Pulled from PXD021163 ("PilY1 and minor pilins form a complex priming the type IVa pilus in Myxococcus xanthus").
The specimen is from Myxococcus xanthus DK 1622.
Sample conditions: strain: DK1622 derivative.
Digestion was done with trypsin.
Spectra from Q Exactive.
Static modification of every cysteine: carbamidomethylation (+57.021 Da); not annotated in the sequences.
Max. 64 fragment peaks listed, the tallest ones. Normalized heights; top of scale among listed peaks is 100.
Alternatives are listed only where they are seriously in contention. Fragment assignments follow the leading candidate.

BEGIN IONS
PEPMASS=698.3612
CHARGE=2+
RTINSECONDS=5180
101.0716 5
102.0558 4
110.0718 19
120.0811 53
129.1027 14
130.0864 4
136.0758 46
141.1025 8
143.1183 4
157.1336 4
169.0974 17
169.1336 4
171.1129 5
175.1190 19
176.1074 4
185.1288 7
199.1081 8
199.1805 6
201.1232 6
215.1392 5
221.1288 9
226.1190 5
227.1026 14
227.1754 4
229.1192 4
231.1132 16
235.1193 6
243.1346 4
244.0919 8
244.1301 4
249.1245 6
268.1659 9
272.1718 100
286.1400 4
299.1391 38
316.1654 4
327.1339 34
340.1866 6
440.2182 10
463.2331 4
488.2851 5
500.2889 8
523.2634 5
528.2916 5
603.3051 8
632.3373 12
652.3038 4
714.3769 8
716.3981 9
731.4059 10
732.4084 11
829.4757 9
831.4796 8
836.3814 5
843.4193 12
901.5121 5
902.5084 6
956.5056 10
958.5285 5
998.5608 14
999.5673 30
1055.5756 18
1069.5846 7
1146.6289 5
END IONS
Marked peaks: y1 +R = 175.1190, y2 +P = 272.1718, y6 = 714.3769, y7 +E = 843.4193, y8 +L = 956.5056, y9 +L = 1069.5846, b2 +YY = 327.1339, b3 +L = 440.2182, a2 = 299.1391, immonium E = 102.0558, immonium Y = 136.0758
ID: YYLLELVDDPR
Confidence: near certain, 99%
Formula: C65H98N14O20
Error: -0.2 ppm
Cleavages seen: 6 of 10
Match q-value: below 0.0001
Protein: Mce family protein (MXAN_3719, Q1D618)
Residues: 348-358
Organism: Myxococcus xanthus
Probably mixed in: TAHNVETTLAPELLDELAR/3 at m/z 698.37, with y4 = 488.2851, b5 = 523.2634, y5 = 603.3051, b6 = 652.3038, y6 = 716.3981, y7 = 829.4757, y9 = 1055.5756